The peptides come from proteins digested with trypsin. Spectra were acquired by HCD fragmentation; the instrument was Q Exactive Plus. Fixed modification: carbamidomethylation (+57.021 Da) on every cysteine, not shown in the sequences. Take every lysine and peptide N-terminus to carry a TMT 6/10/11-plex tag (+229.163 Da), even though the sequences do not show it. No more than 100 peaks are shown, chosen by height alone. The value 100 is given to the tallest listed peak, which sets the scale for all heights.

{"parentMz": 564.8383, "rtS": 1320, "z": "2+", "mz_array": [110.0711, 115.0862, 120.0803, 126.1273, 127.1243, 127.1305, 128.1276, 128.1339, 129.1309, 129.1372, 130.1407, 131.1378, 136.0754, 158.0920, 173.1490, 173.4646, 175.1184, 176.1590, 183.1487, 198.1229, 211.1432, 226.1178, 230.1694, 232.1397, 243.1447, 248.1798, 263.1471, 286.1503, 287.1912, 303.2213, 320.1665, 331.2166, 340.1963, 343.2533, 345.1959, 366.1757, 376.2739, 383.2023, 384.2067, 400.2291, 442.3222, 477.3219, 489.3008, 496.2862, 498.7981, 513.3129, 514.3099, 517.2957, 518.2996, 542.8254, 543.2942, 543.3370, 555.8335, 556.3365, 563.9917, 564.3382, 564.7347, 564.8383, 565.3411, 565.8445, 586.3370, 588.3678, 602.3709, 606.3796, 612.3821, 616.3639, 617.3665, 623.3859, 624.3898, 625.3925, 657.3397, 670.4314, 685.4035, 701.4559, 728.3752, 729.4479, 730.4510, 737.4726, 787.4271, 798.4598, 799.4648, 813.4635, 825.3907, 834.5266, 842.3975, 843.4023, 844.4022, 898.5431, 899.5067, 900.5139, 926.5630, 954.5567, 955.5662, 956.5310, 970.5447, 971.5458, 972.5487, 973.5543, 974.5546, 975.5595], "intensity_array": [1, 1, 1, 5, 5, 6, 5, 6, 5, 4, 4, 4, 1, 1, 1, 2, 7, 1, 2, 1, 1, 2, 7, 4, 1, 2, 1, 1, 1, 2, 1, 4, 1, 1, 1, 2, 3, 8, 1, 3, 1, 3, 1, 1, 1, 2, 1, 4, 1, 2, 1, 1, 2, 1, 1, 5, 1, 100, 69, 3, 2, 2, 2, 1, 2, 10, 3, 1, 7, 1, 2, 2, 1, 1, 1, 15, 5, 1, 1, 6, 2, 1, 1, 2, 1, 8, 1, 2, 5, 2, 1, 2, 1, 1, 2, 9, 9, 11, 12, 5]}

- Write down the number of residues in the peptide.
  Residue count: 7.

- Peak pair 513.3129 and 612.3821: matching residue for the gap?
  Taking the difference yields 99.0692, in agreement with valine (V), residue mass 99.0684.

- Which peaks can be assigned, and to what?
  126.1273 [reporter ion], 127.1243 [reporter ion], 127.1305 [reporter ion], 128.1276 [reporter ion], 128.1339 [reporter ion], 129.1309 [reporter ion], 129.1372 [reporter ion], 130.1407 [reporter ion], 131.1378 [reporter ion], 158.0920 [y1-NH3], 175.1184 [y1], 230.1694 [tag ion], 286.1503 [y2-NH3], 303.2213 [a1], 331.2166 [b1], 383.2023 [y3-NH3], 384.2067 [y3-NH3 isotope], 400.2291 [y3], 489.3008 [a2], 496.2862 [y4-NH3], 513.3129 [y4], 517.2957 [b2], 518.2996 [b2 isotope], 555.8335 [parent-H2O^2+], 556.3365 [parent-H2O^2+ isotope], 564.8383 [parent^2+], 565.3411 [parent^2+ isotope], 565.8445 [parent^2+ 2nd isotope], 588.3678 [a3], 612.3821 [y5], 616.3639 [b3], 617.3665 [b3 isotope], 701.4559 [a4], 729.4479 [b4], 730.4510 [b4 isotope], 798.4598 [y6], 799.4648 [y6 isotope], 926.5630 [a6], 954.5567 [b6], 955.5662 [b6 isotope]

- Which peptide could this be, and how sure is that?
  TWVLPQR
Assignment confidence: 0.98

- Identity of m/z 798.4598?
  m/z 798.4598 = y6; the last 6 residues (WVLPQR), charge 1+.

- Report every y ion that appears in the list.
  y1, y3, y4, y5 and y6.

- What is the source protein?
  Uncharacterized protein (CTHT_0038060, G0S898, Chaetomium thermophilum), residues 381 to 387.